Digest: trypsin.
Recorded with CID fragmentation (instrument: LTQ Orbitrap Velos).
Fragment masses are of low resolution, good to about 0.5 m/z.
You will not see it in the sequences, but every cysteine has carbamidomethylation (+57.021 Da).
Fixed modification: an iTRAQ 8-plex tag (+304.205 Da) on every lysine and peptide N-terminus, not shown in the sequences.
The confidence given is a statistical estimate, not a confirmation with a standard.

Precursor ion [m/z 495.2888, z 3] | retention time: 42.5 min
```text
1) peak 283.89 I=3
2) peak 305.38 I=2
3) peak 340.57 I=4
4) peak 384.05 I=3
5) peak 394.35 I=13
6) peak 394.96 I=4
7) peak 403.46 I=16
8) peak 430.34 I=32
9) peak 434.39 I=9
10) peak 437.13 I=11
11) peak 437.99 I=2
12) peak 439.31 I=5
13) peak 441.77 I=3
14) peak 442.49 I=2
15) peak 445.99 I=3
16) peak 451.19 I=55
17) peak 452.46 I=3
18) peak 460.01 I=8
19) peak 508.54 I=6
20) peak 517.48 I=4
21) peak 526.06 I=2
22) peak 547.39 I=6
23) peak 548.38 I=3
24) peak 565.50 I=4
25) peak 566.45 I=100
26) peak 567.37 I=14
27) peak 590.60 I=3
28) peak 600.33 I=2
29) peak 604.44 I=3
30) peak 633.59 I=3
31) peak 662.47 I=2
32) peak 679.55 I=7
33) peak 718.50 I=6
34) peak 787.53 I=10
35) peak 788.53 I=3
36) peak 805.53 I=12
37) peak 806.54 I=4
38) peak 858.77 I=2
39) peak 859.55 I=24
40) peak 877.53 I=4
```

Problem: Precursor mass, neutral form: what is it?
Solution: 1482.845 Da. Working: subtract the proton mass 1.00728 from the m/z, then multiply by 3.

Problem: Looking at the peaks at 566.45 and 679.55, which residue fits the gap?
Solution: The gap is 113.10, which matches leucine or isoleucine (L/I), residue mass 113.08.

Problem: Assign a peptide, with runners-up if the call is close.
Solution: ELGNSLDK 0.99

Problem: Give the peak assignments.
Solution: y2 (566.45), b6-H2O++ or y1 (451.19), b5++ (403.46), y2 isotope (567.37), b5-H2O++ (394.35), b5 (805.53), b5-H2O (787.53), b1 or y1-NH3 (434.39), b6++ (460.01), y3 (679.55), b4 (718.50), b2 (547.39), b5 isotope (806.54), y2++ (283.89), b3 (604.44), y4++ (384.05), y3-NH3 (662.47)

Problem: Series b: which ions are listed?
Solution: b2, b3, b4, b5 and b6.

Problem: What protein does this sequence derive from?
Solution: U4/U6 small nuclear ribonucleoprotein Prp31 (Prpf31, A6KS26, Rattus norvegicus), residues 141 to 148.

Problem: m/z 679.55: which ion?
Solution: What appears at m/z 679.55 is y3, namely the last 3 residues (LDK), charge 1+.

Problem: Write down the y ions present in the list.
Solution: y2, y3 and y4.